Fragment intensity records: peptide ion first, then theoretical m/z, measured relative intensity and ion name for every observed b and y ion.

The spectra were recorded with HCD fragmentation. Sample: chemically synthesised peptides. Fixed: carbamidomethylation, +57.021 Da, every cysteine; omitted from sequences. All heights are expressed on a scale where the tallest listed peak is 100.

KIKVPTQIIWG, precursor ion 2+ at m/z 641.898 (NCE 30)
- mz 262.119 abund 100 = y2
- mz 1021.677 abund 93 = b9
- mz 454.800 abund 75 = b8^2
- mz 908.593 abund 55 = b8
- mz 469.350 abund 47 = b4
- mz 511.342 abund 30 = b9^2
- mz 398.258 abund 19 = b7^2
- mz 795.509 abund 17 = b7
- mz 604.382 abund 17 = b10^2
- mz 375.203 abund 14 = y3
- mz 242.186 abund 10 = b2
- mz 814.446 abund 9 = y7
- mz 370.281 abund 7 = b3
- mz 1041.609 abund 5 = y9
- mz 1154.693 abund 3 = y10
- mz 913.514 abund 2 = y8
- mz 566.402 abund 2 = b5
- mz 616.345 abund 1 = y5

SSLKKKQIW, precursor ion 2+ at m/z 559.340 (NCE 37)
- mz 205.097 abund 100 = y1
- mz 457.295 abund 70 = b8^2
- mz 702.430 abund 52 = y5
- mz 400.753 abund 48 = b7^2
- mz 830.525 abund 39 = y6
- mz 318.181 abund 37 = y2
- mz 175.071 abund 34 = b2
- mz 472.308 abund 32 = y7^2
- mz 800.499 abund 31 = b7
- mz 574.335 abund 27 = y4
- mz 672.440 abund 22 = b6
- mz 515.824 abund 21 = y8^2
- mz 544.345 abund 20 = b5
- mz 336.724 abund 12 = b6^2

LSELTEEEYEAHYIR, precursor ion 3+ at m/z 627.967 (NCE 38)
- mz 175.119 abund 100 = y1
- mz 201.123 abund 86 = b2
- mz 659.362 abund 62 = y5
- mz 951.468 abund 47 = y7
- mz 788.405 abund 45 = y6
- mz 588.325 abund 44 = y4
- mz 1209.553 abund 34 = y9
- mz 451.266 abund 33 = y3
- mz 1080.511 abund 29 = y8
- mz 330.166 abund 23 = b3
- mz 288.203 abund 19 = y2
- mz 720.326 abund 18 = y11^2
- mz 1439.644 abund 17 = y11

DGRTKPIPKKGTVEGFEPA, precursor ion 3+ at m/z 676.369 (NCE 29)
- mz 187.108 abund 100 = y2
- mz 920.999 abund 76 = b17^2
- mz 856.478 abund 19 = b16^2
- mz 768.436 abund 14 = b7
- mz 754.433 abund 6 = b14^2
- mz 384.722 abund 4 = b7^2
- mz 558.299 abund 4 = b5
- mz 782.944 abund 4 = b15^2
- mz 689.912 abund 3 = b13^2
- mz 630.335 abund 2 = y12^2
- mz 316.150 abund 2 = y3
- mz 589.854 abund 2 = b11^2
- mz 655.352 abund 2 = b6
- mz 497.296 abund 1 = b9^2
- mz 329.157 abund 1 = b3
- mz 993.584 abund 1 = b9
- mz 640.378 abund 1 = b12^2
- mz 328.180 abund 1 = b6^2
- mz 561.343 abund 1 = b10^2

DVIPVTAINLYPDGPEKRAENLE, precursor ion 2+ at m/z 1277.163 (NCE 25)
- mz 1113.574 abund 100 = y20^2
- mz 1142.580 abund 63 = y10
- mz 1199.667 abund 24 = b11
- mz 1219.650 abund 21 = y22^2
- mz 1036.604 abund 19 = b10
- mz 1354.660 abund 18 = y12
- mz 809.477 abund 12 = b8
- mz 696.393 abund 12 = b7
- mz 1090.073 abund 10 = b20^2
- mz 1170.116 abund 10 = y21^2
- mz 1015.513 abund 9 = y18^2
- mz 215.103 abund 7 = b2
- mz 1411.747 abund 7 = b13
- mz 923.520 abund 6 = b9
- mz 328.187 abund 5 = b3
- mz 731.368 abund 5 = y6
- mz 964.989 abund 4 = y17^2
- mz 929.471 abund 3 = y16^2
- mz 990.033 abund 3 = b18^2
- mz 625.356 abund 3 = b6
- mz 425.239 abund 2 = b4
- mz 872.929 abund 2 = y15^2
- mz 1085.559 abund 2 = y9
- mz 1025.552 abund 2 = b19^2

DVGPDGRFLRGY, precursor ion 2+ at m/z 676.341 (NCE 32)
- mz 618.828 abund 100 = y11^2
- mz 434.743 abund 55 = y7^2
- mz 569.294 abund 8 = y10^2
- mz 557.294 abund 8 = b10^2
- mz 655.356 abund 8 = y5
- mz 215.103 abund 5 = b2
- mz 540.783 abund 3 = y9^2
- mz 239.103 abund 3 = y2
- mz 957.479 abund 3 = b9
- mz 585.804 abund 2 = b11^2
- mz 272.124 abund 2 = b3
- mz 508.288 abund 2 = y4
- mz 182.081 abund 2 = y1
- mz 395.204 abund 2 = y3
- mz 479.243 abund 2 = b9^2
- mz 697.326 abund 2 = b7
- mz 844.395 abund 1 = b8
- mz 868.479 abund 1 = y7
- mz 369.177 abund 1 = b4
- mz 406.232 abund 1 = y6^2

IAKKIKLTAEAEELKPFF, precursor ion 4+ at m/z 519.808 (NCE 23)
- mz 637.715 abund 100 = b17^3
- mz 584.377 abund 64 = b11^2
- mz 166.086 abund 58 = y1
- mz 648.898 abund 44 = b12^2
- mz 548.858 abund 37 = b10^2
- mz 432.934 abund 28 = b12^3
- mz 651.386 abund 25 = y5
- mz 713.419 abund 23 = b13^2
- mz 538.302 abund 21 = y4
- mz 780.429 abund 20 = y6
- mz 410.207 abund 19 = y3
- mz 475.949 abund 17 = b13^3
- mz 389.920 abund 14 = b11^3
- mz 769.961 abund 7 = b14^2
- mz 588.693 abund 7 = b16^3
- mz 366.241 abund 7 = b10^3
- mz 326.197 abund 6 = y5^2
- mz 484.337 abund 6 = b9^2
- mz 390.718 abund 3 = y6^2
- mz 909.472 abund 3 = y7
- mz 455.239 abund 3 = y7^2
- mz 313.155 abund 3 = y2
- mz 834.009 abund 2 = b15^2
- mz 185.128 abund 2 = b2
- mz 490.758 abund 2 = y8^2
- mz 554.402 abund 1 = b5
- mz 513.643 abund 1 = b14^3
- mz 556.342 abund 1 = b15^3
- mz 448.818 abund 1 = b8^2
- mz 313.223 abund 1 = b3
- mz 441.318 abund 1 = b4
- mz 655.047 abund 1 = y17^3
- mz 631.368 abund 1 = y16^3
- mz 398.294 abund 1 = b7^2
- mz 980.509 abund 1 = y8
- mz 795.581 abund 1 = b7
- mz 341.752 abund 1 = b6^2
- mz 323.227 abund 1 = b9^3

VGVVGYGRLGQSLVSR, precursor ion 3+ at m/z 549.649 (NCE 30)
- mz 646.857 abund 100 = y12^2
- mz 696.391 abund 69 = y13^2
- mz 774.436 abund 33 = y15^2
- mz 256.166 abund 18 = b3
- mz 618.346 abund 14 = y11^2
- mz 745.926 abund 9 = y14^2
- mz 536.815 abund 7 = y10^2
- mz 746.416 abund 7 = y7
- mz 157.097 abund 6 = b2
- mz 355.234 abund 2 = b4
- mz 175.119 abund 2 = y1
- mz 561.336 abund 1 = y5
- mz 859.500 abund 1 = y8
- mz 361.219 abund 1 = y3
- mz 689.394 abund 1 = y6
- mz 474.303 abund 1 = y4
- mz 412.255 abund 1 = b5
- mz 508.304 abund 1 = y9^2
- mz 262.151 abund 1 = y2
- mz 632.340 abund 1 = b7
- mz 543.806 abund 1 = b11^2

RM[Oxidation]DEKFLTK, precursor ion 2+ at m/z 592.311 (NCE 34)
- mz 248.160 abund 100 = y2
- mz 147.113 abund 51 = y1
- mz 936.461 abund 31 = b7
- mz 419.171 abund 25 = b3
- mz 361.245 abund 23 = y3
- mz 823.377 abund 17 = b6
- mz 548.213 abund 16 = b4
- mz 676.308 abund 16 = b5
- mz 412.192 abund 13 = b6^2
- mz 765.451 abund 13 = y6
- mz 508.313 abund 12 = y4
- mz 468.734 abund 10 = b7^2
- mz 1037.508 abund 8 = b8
- mz 519.258 abund 6 = b8^2

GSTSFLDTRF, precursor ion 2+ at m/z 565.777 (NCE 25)
- mz 651.346 abund 100 = y5
- mz 798.414 abund 73 = y6
- mz 538.262 abund 65 = y4
- mz 885.446 abund 56 = y7
- mz 423.235 abund 43 = y3
- mz 493.751 abund 14 = y8^2
- mz 399.711 abund 10 = y6^2
- mz 986.494 abund 9 = y8
- mz 145.061 abund 7 = b2
- mz 480.209 abund 6 = b5
- mz 333.140 abund 6 = b4
- mz 166.086 abund 4 = y1
- mz 443.227 abund 4 = y7^2
- mz 322.187 abund 4 = y2
- mz 965.469 abund 3 = b9
- mz 593.293 abund 3 = b6
- mz 483.238 abund 3 = b9^2
- mz 246.108 abund 2 = b3
- mz 537.267 abund 2 = y9^2
- mz 708.320 abund 1 = b7
- mz 326.177 abund 1 = y5^2

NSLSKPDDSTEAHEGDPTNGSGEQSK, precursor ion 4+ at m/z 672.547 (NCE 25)
- mz 842.358 abund 100 = b16^2
- mz 692.321 abund 41 = y7
- mz 548.267 abund 38 = y5
- mz 806.364 abund 32 = y8
- mz 941.409 abund 29 = b18^2
- mz 635.299 abund 29 = y6
- mz 202.082 abund 19 = b2
- mz 890.885 abund 16 = b17^2
- mz 829.369 abund 11 = y24^3
- mz 627.941 abund 10 = b18^3
- mz 315.166 abund 10 = b3
- mz 403.686 abund 10 = y8^2
- mz 684.963 abund 9 = b20^3
- mz 318.153 abund 7 = y6^2
- mz 234.145 abund 6 = y2
- mz 791.674 abund 6 = y23^3
- mz 594.259 abund 5 = b17^3
- mz 784.845 abund 5 = b15^2
- mz 561.908 abund 4 = b16^3
- mz 502.736 abund 4 = y10^2
- mz 346.664 abund 4 = y7^2
- mz 649.272 abund 4 = y19^3
- mz 858.379 abund 4 = y25^3
- mz 402.198 abund 4 = b4
- mz 362.203 abund 3 = y3
- mz 491.246 abund 3 = y4
- mz 756.334 abund 3 = b14^2
- mz 691.813 abund 3 = b13^2
- mz 1079.444 abund 3 = y21^2
- mz 147.113 abund 3 = y1
- mz 757.329 abund 2 = y15^2
- mz 653.281 abund 2 = y13^2
- mz 713.974 abund 2 = b21^3
- mz 1026.941 abund 2 = b20^2
- mz 998.430 abund 2 = b19^2
- mz 610.929 abund 2 = y18^3
- mz 429.204 abund 1 = b8^2
- mz 454.209 abund 1 = y9^2

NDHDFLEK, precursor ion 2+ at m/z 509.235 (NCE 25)
- mz 394.701 abund 100 = y6^2
- mz 147.113 abund 40 = y1
- mz 452.214 abund 40 = y7^2
- mz 788.394 abund 25 = y6
- mz 871.358 abund 23 = b7
- mz 651.335 abund 22 = y5
- mz 742.315 abund 19 = b6
- mz 482.163 abund 16 = b4
- mz 276.155 abund 16 = y2
- mz 536.308 abund 15 = y4
- mz 230.077 abund 15 = b2
- mz 629.231 abund 11 = b5
- mz 367.136 abund 10 = b3
- mz 389.239 abund 5 = y3
- mz 903.421 abund 3 = y7
- mz 436.183 abund 1 = b7^2
- mz 371.661 abund 1 = b6^2
- mz 315.119 abund 1 = b5^2

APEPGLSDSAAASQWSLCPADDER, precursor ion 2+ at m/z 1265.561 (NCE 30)
- mz 702.305 abund 100 = y6
- mz 1116.995 abund 70 = y21^2
- mz 862.336 abund 55 = y7
- mz 304.162 abund 50 = y2
- mz 1062.452 abund 44 = y9
- mz 1248.531 abund 28 = y10
- mz 1463.622 abund 27 = y12
- mz 419.188 abund 24 = y3
- mz 1534.659 abund 18 = y13
- mz 175.119 abund 15 = y1
- mz 169.097 abund 15 = b2
- mz 298.140 abund 15 = b3
- mz 975.420 abund 14 = y8
- mz 1605.696 abund 13 = y14
- mz 565.298 abund 13 = b6
- mz 767.357 abund 13 = b8
- mz 925.426 abund 12 = b10
- mz 534.215 abund 11 = y4
- mz 1376.590 abund 11 = y11
- mz 452.214 abund 5 = b5
- mz 1230.043 abund 5 = y23^2
- mz 854.389 abund 5 = b9
- mz 996.463 abund 5 = b11
- mz 1676.733 abund 5 = y15
- mz 1878.792 abund 3 = y17

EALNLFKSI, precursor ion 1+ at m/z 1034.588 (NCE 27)
- mz 903.493 abund 100 = b8
- mz 541.298 abund 95 = b5
- mz 428.214 abund 74 = b4
- mz 688.366 abund 62 = b6
- mz 347.229 abund 61 = y3
- mz 494.297 abund 55 = y4
- mz 816.461 abund 23 = b7
- mz 721.424 abund 23 = y6
- mz 607.381 abund 22 = y5
- mz 314.171 abund 18 = b3
- mz 834.508 abund 14 = y7
- mz 201.087 abund 11 = b2
- mz 905.545 abund 5 = y8